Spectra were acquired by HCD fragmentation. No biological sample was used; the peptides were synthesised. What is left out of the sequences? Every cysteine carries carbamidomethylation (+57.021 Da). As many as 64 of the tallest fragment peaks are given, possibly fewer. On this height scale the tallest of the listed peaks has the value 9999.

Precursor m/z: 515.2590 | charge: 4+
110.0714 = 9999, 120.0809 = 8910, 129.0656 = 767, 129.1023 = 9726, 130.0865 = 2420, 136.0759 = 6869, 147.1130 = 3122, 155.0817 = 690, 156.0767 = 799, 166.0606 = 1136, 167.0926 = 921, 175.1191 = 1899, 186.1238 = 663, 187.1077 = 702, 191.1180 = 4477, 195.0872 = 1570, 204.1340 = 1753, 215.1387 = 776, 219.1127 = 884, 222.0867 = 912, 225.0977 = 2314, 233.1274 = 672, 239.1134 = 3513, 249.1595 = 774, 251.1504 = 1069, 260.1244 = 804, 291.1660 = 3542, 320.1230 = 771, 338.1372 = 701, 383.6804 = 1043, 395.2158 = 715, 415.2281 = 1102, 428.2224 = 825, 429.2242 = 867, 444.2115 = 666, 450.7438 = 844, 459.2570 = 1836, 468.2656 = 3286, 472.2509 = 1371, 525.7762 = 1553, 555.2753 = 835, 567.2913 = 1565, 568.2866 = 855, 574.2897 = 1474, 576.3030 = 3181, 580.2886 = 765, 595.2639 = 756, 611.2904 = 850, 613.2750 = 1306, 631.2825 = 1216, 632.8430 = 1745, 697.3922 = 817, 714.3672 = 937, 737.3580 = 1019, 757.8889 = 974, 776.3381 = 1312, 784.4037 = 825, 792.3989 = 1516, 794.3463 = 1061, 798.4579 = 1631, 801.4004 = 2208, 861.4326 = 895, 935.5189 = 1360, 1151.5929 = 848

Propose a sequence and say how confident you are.
AFTHSSYLTDHTRIHSGK
Conf.: high, 99%

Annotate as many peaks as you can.
110.0714 [imm. H] | 120.0809 [imm. F] | 129.1023 [y1-H2O] | 130.0865 [y1-NH3] | 136.0759 [imm. Y] | 147.1130 [y1] | 186.1238 [y2-H2O] | 187.1077 [y2-NH3] | 191.1180 [a2] | 204.1340 [y2] | 215.1387 [LT internal] | 219.1127 [b2] | 225.0977 [HS internal] | 239.1134 [TH internal] | 251.1504 [IH internal] | 291.1660 [y3] | 320.1230 [SSY-H2O internal] | 338.1372 [SSY internal] | 395.2158 [HTR internal] | 428.2224 [y4] | 459.2570 [y8-H2O++] | 468.2656 [y8++] | 525.7762 [y9++] | 567.2913 [y10-H2O++] | 576.3030 [y10++] | 580.2886 [y15+++] | 613.2750 [b6-H2O] | 631.2825 [b6] | 632.8430 [y11++] | 714.3672 [y12++] | 757.8889 [y13++] | 776.3381 [b7-H2O] | 792.3989 [y14-H2O++] | 794.3463 [b7] | 798.4579 [y7] | 801.4004 [y14++] | 935.5189 [y8] | 1151.5929 [y10]